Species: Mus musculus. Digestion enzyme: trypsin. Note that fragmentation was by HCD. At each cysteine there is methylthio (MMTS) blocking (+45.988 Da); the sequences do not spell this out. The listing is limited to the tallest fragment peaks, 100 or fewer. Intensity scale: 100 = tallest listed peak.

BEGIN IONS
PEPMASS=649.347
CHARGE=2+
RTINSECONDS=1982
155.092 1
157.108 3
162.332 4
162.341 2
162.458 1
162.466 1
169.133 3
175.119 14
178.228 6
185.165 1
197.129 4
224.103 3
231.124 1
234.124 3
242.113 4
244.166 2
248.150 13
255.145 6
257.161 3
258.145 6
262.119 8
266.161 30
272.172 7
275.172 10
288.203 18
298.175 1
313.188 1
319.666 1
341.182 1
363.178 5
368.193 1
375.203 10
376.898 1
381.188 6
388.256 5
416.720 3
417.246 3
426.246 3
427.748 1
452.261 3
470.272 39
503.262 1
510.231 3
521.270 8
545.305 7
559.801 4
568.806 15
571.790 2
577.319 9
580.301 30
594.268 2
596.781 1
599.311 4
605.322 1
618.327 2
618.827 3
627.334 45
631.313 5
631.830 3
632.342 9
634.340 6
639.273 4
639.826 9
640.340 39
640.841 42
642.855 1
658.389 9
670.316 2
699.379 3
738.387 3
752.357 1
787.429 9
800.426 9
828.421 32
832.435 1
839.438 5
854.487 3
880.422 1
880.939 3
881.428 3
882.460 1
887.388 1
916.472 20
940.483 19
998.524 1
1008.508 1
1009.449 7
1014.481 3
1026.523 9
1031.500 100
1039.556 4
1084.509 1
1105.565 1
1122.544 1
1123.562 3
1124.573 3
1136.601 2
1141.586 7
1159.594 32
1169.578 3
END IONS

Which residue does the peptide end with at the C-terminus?
Arginine, i.e. R.

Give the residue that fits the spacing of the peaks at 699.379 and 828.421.
They sit 129.042 apart, and that matches glutamate (E) (residue mass 129.043).

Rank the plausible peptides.
GSPVTTREPTPR
Probability: 99%
Next best: none in contention

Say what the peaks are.
y1-H2O 157.108 | y1 175.119 | b3-H2O 224.103 | b3 242.113 | y2-NH3 255.145 | y2 272.172 | int PVT 298.175 | a4 313.188 | b4 341.182 | y4-H2O 452.261 | y4 470.272 | y10-NH3 2+ 568.806 | y10 2+ 577.319 | y5 599.311 | precursor-H2O 2+ 640.340 | precursor-H2O 2+ isotope 640.841 | b7 699.379 | y6-NH3 738.387 | a8 800.426 | b8 828.421 | y7-NH3 839.438 | y8-NH3 940.483 | a10 998.524 | b10-H2O 1008.508 | b10 1026.523 | y9-NH3 1039.556 | b11-H2O 1105.565 | y10-NH3 1136.601
Probably mixed in: HKDEEIQELR/2 at m/z 648.83, with b2 266.161 | y2 288.203 | b3 381.188 | y3 417.246 | b4 510.231 | y4 545.305 | b5 639.273 | y5 658.389 | b6 752.357 | y6 787.429 | b7 880.422 | y7 916.472 | y8 1031.500 | b9 1122.544 | y9 1159.594